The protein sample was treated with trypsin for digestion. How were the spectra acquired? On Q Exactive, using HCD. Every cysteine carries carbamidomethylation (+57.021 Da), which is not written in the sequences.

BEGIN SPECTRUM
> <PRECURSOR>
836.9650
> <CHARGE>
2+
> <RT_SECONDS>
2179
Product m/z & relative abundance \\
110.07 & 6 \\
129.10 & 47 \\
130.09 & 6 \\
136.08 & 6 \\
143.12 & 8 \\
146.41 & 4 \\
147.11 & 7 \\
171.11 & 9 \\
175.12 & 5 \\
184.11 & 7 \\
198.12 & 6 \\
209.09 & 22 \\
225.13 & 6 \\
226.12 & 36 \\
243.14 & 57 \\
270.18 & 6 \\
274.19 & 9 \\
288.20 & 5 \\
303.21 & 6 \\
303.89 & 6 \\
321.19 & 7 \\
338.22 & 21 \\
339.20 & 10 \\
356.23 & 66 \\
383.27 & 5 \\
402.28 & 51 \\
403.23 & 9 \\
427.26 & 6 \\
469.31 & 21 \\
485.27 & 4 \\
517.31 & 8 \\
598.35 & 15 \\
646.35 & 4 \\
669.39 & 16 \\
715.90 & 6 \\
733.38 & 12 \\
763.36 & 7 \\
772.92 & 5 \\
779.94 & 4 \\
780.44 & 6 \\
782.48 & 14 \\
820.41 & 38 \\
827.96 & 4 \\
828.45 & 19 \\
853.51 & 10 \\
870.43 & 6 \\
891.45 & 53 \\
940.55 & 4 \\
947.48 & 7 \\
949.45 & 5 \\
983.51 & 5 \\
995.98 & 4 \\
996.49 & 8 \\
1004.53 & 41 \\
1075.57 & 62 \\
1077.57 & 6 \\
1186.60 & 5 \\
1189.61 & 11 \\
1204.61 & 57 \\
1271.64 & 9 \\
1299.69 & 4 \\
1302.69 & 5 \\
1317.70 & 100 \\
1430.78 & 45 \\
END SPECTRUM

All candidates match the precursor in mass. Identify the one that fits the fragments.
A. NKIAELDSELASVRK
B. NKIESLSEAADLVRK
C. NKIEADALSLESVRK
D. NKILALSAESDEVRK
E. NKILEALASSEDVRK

Choice E, NKILEALASSEDVRK. b and y ions matched in the spectrum: 13 for A, 11 for B, 11 for C, 15 for D and 25 for E.

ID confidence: very strong, 99%
Assigned peaks:
129.10	y1-H2O
130.09	y1-NH3
147.11	y1
225.13	b2-H2O
226.12	b2-NH3
243.14	b2
303.21	y2
338.22	b3-H2O
339.20	b3-NH3
356.23	b3
402.28	y3
427.26	b8++
469.31	b4
517.31	y4
598.35	b5
646.35	y5
669.39	b6
715.90	y13++
733.38	y6
779.94	y14++
780.44	y14++ 13C
782.48	b7
820.41	y7
827.96	p-H2O++
828.45	p-NH3++
853.51	b8
891.45	y8
940.55	b9
1004.53	y9
1075.57	y10
1186.60	y11-H2O
1204.61	y11
1271.64	b12
1299.69	y12-H2O
1317.70	y12
1430.78	y13